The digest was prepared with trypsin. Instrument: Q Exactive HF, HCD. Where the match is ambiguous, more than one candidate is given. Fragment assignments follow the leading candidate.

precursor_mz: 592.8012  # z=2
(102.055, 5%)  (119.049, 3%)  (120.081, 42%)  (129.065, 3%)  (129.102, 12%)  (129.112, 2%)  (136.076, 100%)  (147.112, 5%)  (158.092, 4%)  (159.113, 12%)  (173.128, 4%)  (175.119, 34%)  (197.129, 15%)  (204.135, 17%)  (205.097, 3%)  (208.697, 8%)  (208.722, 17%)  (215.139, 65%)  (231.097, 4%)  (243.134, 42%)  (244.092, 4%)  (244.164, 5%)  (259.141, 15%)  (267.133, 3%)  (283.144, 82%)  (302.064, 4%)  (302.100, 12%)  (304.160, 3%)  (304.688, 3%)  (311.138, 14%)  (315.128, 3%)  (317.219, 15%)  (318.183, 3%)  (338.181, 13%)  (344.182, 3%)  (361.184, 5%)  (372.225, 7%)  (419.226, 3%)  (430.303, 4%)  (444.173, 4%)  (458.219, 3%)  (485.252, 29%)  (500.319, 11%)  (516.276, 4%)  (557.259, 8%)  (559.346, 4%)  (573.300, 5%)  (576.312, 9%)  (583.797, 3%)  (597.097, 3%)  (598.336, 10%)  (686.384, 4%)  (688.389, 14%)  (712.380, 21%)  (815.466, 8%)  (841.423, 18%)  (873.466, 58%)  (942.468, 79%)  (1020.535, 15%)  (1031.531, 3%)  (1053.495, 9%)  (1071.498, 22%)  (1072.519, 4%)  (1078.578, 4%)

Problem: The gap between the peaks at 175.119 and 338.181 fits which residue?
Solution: Taking the difference yields 163.062, in agreement with tyrosine (Y), residue mass 163.063.

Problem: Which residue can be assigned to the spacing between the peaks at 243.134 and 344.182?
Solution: The step is 101.048; threonine (T) has residue mass 101.048 and matches it.

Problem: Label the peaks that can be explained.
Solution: 175.119 y1+; 338.181 y2+; 485.252 y3+; 598.336 y4+; 712.380 y5+; 841.423 y6+; 942.468 y7+; 243.134 b2+; 344.182 b3+; 158.092 y1-NH3+; 1053.495 y8-H2O+; 215.139 a2+; 583.797 p-H2O++; 231.097 int(ET); 244.092 int(EN); 102.055 E immonium; 120.081 F immonium; 129.112 R immonium; 136.076 Y immonium

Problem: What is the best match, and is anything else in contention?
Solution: IETENIFYR
How sure: confident
Close rivals: none
Probable second peptide in the scan: YFGQEEILGK (2+, m/z 592.30): 147.112 y1+; 204.135 y2+; 311.138 b2+; 317.219 y3+; 430.303 y4+; 559.346 y5+; 688.389 y6+; 873.466 y8+; 1020.535 y9+